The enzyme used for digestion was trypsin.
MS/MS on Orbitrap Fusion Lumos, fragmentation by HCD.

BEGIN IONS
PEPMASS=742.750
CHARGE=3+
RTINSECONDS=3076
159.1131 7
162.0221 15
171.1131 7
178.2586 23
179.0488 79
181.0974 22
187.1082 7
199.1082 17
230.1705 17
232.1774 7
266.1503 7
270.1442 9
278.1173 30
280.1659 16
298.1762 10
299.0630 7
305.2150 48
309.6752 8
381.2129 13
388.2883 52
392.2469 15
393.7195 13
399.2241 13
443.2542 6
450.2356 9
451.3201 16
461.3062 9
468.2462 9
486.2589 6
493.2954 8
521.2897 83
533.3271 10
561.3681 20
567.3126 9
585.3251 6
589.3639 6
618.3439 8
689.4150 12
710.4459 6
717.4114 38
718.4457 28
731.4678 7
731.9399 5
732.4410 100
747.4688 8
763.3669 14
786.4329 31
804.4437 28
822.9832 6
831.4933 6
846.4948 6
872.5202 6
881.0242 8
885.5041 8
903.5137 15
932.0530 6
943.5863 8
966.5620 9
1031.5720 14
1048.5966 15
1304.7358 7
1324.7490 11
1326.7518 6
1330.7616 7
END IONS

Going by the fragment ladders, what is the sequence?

From precursor m/z 742.750 and charge 3+, the neutral mass comes to 2225.228 Da.

Starting from water plus a proton (19.018), the y series reads from the C-terminus:
y1 179.0488: +160.0310 = C(+57.02)
y2 278.1173: +99.0685 = V
y? 763.3669: +485.2496 = an unread stretch
Delta mass, final y ion to intact peptide (MH+): 1462.87 = an unread stretch

b series read N-terminus first; origin at a proton (1.007):
b1 392.2469: +391.2396 = S with the terminal +304.21
b2 521.2897: +129.0428 = E
b3 618.3439: +97.0542 = P
b4 717.4114: +99.0675 = V
b5 804.4437: +87.0323 = S
b6 903.5137: +99.0700 = V
b7 1031.5720: +128.0583 = Q

Between the cleavages of b 1031.5720 and y 763.3669, by the precursor mass: 432.30 = K(+304.21)

From these steps alone: [+304.2071]-SEPVSVQK[+304.2071][gap 485.2496]VC[+57.0215].

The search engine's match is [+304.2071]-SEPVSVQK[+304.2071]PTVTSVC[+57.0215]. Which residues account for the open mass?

Gap 485.2496 -> PTVTS (485.249)
Calculated mass 2225.222 Da; observed 2225.228 Da.

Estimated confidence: confident
Fragment ions:
mz,ion
159.1131,int(VS-CO)
171.1131,int(PT-CO)
179.0488,y1
181.0974,int(PT-H2O)
187.1082,int(VS)
199.1082,int(PT)
278.1173,y2
280.1659,int(PTV-H2O)
298.1762,int(PTV)
305.2150,intact tag
392.2469,b1
399.2241,int(PTVT)
486.2589,int(PTVTS)
493.2954,a2
521.2897,b2
561.3681,int(QK[+304.2071])
585.3251,int(PTVTSV)
618.3439,b3
689.4150,a4
717.4114,b4
732.4410,b8^2
747.4688,int(SVQK[+304.2071])
763.3669,y7
786.4329,b5-H2O
804.4437,b5
822.9832,b10-NH3^2
831.4933,b10^2
872.5202,b11-NH3^2
881.0242,b11^2
885.5041,b6-H2O
903.5137,b6
943.5863,int(PVSVQK[+304.2071])
1031.5720,b7